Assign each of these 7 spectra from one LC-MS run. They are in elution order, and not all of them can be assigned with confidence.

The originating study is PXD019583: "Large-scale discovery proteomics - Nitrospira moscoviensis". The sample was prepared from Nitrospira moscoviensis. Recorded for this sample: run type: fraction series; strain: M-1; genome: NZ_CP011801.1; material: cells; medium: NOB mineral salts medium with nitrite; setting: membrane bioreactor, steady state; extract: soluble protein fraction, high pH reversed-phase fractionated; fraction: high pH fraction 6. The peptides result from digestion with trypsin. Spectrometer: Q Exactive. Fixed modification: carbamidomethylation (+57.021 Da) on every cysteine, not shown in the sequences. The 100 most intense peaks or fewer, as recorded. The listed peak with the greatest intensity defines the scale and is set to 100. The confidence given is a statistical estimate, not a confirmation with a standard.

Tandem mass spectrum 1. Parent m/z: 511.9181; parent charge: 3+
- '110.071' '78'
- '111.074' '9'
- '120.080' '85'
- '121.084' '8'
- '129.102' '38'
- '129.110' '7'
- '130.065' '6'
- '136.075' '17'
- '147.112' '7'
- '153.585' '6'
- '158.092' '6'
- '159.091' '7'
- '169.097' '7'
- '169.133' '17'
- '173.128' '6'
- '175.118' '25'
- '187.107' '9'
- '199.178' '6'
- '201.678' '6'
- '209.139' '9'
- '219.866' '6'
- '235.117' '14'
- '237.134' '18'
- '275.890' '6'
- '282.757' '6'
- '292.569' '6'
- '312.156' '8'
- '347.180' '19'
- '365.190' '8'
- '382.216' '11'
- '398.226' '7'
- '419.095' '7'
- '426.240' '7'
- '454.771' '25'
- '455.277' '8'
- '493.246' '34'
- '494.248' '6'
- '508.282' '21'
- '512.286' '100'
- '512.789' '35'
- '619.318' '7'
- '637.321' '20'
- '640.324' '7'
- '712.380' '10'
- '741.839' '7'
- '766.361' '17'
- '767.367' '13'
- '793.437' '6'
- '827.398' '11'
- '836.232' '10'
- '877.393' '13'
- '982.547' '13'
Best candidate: HVQQFQEEGYLR
Posterior probability: 0.99
Explained intensity: 51% | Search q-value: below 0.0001
Labelled peaks: 110.07 imm H; 111.07 imm H isotope; 120.08 imm F; 121.08 imm F isotope; 136.08 imm Y; 158.09 y(1)-17; 175.12 y(1); 209.14 a(2); 237.13 b(2); 312.16 b(5)-17(2+); 347.18 b(3)-18; 365.19 b(3); 493.25 b(4); 494.25 b(4) isotope; 508.28 y(4); 619.32 y(5)-18; 637.32 y(5); 640.32 b(5); 766.36 y(6); 767.37 precursor(2+); 877.39 y(7)-17

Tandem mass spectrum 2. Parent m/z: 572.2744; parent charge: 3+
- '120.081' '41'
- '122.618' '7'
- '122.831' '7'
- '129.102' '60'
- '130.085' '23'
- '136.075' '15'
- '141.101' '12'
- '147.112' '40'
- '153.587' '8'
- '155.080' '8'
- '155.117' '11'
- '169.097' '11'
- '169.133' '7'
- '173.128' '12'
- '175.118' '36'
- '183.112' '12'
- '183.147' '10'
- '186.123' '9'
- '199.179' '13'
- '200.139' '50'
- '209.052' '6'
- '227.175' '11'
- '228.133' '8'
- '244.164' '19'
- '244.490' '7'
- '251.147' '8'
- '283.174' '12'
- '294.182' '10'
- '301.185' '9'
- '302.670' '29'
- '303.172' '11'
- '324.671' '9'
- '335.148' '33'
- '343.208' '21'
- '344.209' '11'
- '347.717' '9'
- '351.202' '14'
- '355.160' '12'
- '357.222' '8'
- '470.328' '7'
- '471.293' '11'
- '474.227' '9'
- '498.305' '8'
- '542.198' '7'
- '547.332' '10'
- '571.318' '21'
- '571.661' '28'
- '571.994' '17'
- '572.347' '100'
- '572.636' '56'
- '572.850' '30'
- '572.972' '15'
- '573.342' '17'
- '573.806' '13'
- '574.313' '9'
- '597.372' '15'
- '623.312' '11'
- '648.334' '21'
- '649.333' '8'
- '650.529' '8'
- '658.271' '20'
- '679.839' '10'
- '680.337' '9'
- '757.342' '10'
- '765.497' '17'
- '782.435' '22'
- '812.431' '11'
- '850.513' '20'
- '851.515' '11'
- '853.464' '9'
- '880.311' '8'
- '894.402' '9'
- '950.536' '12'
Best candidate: NILM(ox)AYVHVAHDCR
Posterior probability: 0.90
Explained intensity: 15% | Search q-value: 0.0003
Labelled peaks: 136.08 imm Y; 175.12 y(1); 200.14 a(2); 228.13 b(2); 335.15 y(2); 658.27 y(5); 757.34 y(6); 894.40 y(7)

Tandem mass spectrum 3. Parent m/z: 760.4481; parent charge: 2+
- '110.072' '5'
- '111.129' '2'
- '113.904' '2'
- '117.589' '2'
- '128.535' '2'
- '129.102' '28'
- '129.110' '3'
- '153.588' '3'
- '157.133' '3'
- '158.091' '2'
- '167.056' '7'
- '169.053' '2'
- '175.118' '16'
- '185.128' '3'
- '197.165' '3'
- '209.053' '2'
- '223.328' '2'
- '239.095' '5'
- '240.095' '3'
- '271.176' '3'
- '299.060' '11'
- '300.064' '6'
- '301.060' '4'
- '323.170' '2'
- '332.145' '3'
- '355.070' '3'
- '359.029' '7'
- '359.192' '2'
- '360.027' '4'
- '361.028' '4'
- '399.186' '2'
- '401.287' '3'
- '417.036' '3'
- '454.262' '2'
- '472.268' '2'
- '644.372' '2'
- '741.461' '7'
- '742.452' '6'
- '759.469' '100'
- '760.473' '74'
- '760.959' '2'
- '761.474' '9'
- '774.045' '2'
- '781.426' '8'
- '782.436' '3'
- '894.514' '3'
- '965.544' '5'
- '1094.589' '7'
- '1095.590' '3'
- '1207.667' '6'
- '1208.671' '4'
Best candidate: ALKLEAIHQDLLR
Posterior probability: 0.99
Explained intensity: 19% | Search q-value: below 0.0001
Labelled peaks: 110.07 imm H; 157.13 a(2); 158.09 y(1)-17; 175.12 y(1); 185.13 b(2); 271.18 y(2)-17; 401.29 y(3); 644.37 y(5); 781.43 y(6); 782.44 y(6) isotope; 894.51 y(7); 965.54 y(8); 1094.59 y(9); 1095.59 y(9) isotope; 1207.67 y(10); 1208.67 y(10) isotope

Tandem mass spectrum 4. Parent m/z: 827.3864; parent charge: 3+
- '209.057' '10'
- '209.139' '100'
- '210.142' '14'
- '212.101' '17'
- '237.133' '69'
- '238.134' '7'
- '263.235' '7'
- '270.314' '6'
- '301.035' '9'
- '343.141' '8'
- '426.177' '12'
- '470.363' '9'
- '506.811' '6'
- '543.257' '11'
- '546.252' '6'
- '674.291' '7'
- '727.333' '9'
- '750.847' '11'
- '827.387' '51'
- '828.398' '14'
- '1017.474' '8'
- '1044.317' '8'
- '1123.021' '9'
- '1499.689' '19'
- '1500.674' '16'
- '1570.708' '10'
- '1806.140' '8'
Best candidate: HVPNMTVMAPKDENELQHMMK
Posterior probability: 0.60
Labelled peaks: 209.14 a(2); 210.14 a(2) isotope; 212.10 internal-PN; 237.13 b(2); 238.13 b(2) isotope; 343.14 internal-PNM; 543.26 internal-PNMTV; 546.25 y(4); 827.39 precursor(3+); 1499.69 y(12); 1570.71 y(13)

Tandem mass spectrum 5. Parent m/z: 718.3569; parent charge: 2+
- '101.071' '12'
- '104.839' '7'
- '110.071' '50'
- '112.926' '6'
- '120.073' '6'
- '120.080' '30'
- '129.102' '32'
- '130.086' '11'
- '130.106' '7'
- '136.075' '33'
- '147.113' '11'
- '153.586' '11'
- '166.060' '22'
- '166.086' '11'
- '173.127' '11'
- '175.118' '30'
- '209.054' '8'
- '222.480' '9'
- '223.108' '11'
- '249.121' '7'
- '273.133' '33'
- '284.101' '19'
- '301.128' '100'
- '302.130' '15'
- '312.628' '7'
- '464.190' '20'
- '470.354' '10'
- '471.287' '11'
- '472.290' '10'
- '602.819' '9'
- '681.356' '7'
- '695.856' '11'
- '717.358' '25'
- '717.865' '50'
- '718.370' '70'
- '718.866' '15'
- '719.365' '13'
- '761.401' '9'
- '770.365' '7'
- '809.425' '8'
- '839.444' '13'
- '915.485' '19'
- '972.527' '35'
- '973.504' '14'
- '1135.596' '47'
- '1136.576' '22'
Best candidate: YHYGPLTMNLAR
Posterior probability: 0.90
Explained intensity: 39% | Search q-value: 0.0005
Labelled peaks: 110.07 imm H; 136.08 imm Y; 175.12 y(1); 273.13 a(2); 301.13 b(2); 302.13 b(2) isotope; 464.19 b(3); 972.53 y(9); 1135.60 y(10)

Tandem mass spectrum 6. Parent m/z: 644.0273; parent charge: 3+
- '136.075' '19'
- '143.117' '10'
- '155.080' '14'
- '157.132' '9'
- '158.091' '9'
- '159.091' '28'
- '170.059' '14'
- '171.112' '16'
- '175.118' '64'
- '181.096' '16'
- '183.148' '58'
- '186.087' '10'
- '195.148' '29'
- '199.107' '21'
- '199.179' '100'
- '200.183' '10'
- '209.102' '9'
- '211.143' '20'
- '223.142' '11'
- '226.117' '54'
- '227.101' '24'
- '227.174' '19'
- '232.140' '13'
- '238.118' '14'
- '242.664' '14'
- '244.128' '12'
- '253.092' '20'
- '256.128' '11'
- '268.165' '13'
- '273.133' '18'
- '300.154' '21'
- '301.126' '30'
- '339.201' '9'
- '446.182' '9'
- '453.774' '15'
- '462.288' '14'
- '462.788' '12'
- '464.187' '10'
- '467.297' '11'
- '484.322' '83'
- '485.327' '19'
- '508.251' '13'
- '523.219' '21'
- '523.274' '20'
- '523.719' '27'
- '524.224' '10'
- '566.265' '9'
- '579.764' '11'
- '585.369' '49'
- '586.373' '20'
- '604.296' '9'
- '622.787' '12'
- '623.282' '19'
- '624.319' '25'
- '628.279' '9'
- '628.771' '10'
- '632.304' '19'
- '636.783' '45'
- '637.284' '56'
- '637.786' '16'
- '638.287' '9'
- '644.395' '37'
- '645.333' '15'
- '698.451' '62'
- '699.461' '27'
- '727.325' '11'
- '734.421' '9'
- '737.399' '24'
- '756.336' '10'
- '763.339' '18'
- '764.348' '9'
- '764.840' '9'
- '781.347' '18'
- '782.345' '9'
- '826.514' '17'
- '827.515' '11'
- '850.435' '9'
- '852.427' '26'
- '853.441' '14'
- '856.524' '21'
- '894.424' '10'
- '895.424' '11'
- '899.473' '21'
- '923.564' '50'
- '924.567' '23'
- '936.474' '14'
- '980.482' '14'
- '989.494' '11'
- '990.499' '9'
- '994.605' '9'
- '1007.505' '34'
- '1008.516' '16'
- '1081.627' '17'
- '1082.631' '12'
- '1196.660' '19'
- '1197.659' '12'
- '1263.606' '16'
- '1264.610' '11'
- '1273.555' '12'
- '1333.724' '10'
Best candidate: LIGELAHDSAPQLTPLVR
Posterior probability: 0.99
Explained intensity: 41% | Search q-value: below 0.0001
Labelled peaks: 158.09 y(1)-17; 175.12 y(1); 199.18 a(2); 200.18 a(2) isotope; 227.17 b(2); 238.12 internal-SAP-18; 242.66 y(4)(2+); 256.13 internal-SAP; 300.15 internal-IGE; 339.20 internal-PQL; 453.77 y(8)-17(2+); 462.29 y(8)(2+); 462.79 y(8)(2+) isotope; 467.30 y(4)-17; 484.32 y(4); 485.33 y(4) isotope; 585.37 y(5); 586.37 y(5) isotope; 698.45 y(6); 734.42 b(7); 826.51 y(7); 827.52 y(7) isotope; 923.56 y(8); 924.57 y(8) isotope; 936.47 b(9); 989.49 b(10)-18; 990.50 b(10)-18 isotope; 994.61 y(9); 1007.51 b(10); 1008.52 b(10) isotope; 1081.63 y(10); 1082.63 y(10) isotope; 1196.66 y(11); 1197.66 y(11) isotope; 1333.72 y(12)

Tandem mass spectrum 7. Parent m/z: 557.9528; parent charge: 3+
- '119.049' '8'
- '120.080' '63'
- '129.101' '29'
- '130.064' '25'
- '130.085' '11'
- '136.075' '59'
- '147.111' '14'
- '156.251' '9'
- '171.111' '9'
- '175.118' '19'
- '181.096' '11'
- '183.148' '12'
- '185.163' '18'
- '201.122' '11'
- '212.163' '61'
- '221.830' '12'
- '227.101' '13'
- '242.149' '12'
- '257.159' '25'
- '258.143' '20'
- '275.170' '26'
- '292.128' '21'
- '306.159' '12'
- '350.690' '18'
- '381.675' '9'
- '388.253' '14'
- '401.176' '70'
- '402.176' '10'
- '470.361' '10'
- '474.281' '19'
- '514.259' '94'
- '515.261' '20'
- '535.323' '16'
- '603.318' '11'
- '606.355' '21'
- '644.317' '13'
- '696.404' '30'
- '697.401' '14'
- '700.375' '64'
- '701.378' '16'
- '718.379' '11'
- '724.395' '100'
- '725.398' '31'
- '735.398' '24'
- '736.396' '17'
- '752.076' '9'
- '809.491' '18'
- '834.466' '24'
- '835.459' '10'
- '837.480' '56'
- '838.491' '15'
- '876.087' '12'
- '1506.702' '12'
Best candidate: YQYGFVLTPEWLR
Posterior probability: 0.90
Explained intensity: 23% | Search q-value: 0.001
Labelled peaks: 120.08 imm F; 136.08 imm Y; 175.12 y(1); 292.13 b(2); 350.69 y(5)(2+); 474.28 y(3); 603.32 y(4); 700.38 y(5); 701.38 y(5) isotope
Likely co-fragmented peptide: REDIPLLVEAFLQK/3 at m/z 557.65, with 147.11 y(1); 275.17 y(2); 388.25 y(3); 401.18 b(3); 514.26 b(4); 535.32 y(4); 606.36 y(5); 724.40 b(6); 735.40 y(6); 834.47 y(7); 837.48 b(7)